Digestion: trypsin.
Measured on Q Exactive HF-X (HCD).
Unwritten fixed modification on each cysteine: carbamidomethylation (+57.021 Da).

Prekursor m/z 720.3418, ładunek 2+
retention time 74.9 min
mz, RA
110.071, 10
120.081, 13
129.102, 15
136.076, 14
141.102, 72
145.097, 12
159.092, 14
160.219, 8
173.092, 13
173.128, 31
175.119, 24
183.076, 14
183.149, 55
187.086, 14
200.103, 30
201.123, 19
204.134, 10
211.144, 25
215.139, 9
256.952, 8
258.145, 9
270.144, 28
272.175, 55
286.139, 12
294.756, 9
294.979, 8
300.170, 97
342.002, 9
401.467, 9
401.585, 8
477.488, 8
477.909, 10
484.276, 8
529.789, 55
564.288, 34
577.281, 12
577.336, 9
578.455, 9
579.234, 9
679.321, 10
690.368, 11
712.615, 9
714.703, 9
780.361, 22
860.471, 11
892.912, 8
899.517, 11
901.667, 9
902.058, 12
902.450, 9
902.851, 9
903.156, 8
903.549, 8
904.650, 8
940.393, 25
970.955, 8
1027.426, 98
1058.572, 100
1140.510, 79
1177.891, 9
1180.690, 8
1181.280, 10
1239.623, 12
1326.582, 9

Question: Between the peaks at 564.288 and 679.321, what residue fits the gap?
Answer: gap=115.033; residue=aspartate (D); residue mass=115.027

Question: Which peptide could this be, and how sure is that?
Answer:
#1 IWLSCTDGNFAR (prob. 99%)

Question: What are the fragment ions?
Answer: y1 = 175.12; y5 = 564.29; y6 = 679.32; y7 = 780.36; y8 = 940.39; y9 = 1027.43; y10 = 1140.51; y11 = 1326.58; b2 = 300.17; a2 = 272.18; Imm-F = 120.08; Imm-W = 159.09
Probable second peptide in the scan: TAPIPTAVLAETEK (2+, m/z 720.90): b2 = 173.09; b3 = 270.14; y5 = 577.28; y6 = 690.37; y8 = 860.47; y10 = 1058.57